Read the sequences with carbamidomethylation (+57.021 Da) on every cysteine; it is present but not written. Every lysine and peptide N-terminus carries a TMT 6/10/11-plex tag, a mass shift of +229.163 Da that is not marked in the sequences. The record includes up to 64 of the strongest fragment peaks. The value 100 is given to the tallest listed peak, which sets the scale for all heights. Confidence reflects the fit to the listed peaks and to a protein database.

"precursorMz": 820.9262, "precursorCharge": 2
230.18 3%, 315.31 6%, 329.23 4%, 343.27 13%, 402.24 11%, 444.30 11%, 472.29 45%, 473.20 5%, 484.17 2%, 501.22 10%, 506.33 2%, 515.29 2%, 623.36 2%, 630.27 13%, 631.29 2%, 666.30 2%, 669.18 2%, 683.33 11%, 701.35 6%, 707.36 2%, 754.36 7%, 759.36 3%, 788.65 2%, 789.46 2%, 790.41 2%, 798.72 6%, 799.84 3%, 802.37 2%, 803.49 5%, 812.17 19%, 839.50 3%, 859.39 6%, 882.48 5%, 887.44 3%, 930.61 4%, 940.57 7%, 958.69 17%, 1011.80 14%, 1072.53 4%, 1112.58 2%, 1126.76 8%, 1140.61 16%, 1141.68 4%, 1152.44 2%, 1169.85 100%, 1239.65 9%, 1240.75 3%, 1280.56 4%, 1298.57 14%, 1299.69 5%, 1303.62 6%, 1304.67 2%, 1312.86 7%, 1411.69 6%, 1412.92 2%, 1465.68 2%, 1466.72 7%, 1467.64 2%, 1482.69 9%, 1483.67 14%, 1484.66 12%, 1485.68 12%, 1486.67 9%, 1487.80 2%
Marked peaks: 329.23 y3, 402.24 b2, 515.29 b3, 666.30 y7-NH3, 683.33 y7 or b5-H2O, 701.35 b5, 802.37 b6, 812.17 prec-H2O²⁺, 839.50 y9, 859.39 b7, 930.61 a8, 958.69 b8, 1112.58 b10, 1126.76 y12, 1239.65 y13, 1240.75 y13+i, 1312.86 b12, 1466.72 b14, 1467.64 b14+i
ID: GDIGETGVPGAEGPR [firm]
Molecular formula: C66[13C]4H114N19[15N]O25
Mass error: +0.6 ppm
Matched intensity: 24%
Backbone bonds with an ion: 9 of 14
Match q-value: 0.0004
Precursor neutral mass: 1639.838 Da
Stretches of unproven order: G1-D2, G4-E5, P9-G10, A11-E12, G13-P14

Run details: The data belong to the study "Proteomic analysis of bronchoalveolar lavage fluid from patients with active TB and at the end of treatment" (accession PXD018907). The sample derives from Homo sapiens. Experimental condition: material: bronchoalveolar lavage fluid supernatant; mixed groups: active TB pretreatment and end of treatment in one TMT set; extract: albumin and IgG depleted, C18 StageTip fractionated peptides; fraction: fraction 2. The digest was prepared with trypsin. Acquisition details: instrument Orbitrap Fusion Lumos, fragmentation CID. Fragment m/z values are accurate only to about 0.5.